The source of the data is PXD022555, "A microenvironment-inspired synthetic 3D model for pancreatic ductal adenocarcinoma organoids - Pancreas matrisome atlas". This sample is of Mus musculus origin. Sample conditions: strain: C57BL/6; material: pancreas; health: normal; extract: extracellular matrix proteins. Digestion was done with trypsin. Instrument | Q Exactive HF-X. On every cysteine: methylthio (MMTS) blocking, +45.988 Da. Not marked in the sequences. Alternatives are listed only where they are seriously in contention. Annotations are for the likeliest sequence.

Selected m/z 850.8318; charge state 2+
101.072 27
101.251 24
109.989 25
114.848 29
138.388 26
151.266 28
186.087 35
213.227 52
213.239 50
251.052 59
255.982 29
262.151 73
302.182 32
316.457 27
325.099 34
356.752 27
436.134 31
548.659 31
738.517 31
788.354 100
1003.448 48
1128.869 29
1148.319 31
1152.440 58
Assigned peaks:
mz,ion
262.151,y_2 +SR
788.354,y_7
1003.448,y_10 +SGA
1152.440,y_11 +C
251.052,b_2 +TC
436.134,b_4 +GQ
101.072,Imm-Q
Matches:
#1 TCGQICSGAPGEQDSR, 0.90
Modifications: only the fixed ones
Elemental formula: C63H105N21O26S4
Calculated monoisotopic mass: 1699.6422 Da
Explained intensity: 42%
Backbone bonds with an ion: 6 of 15
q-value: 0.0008
Protein match: EMILIN-1 (Emilin1, Q99K41)
Protein's organism: Mus musculus
Measured neutral mass: 1699.649 Da
Stretches of unproven order: T1-C2, G3-Q4, S7-A9, P10-D14, S15-R16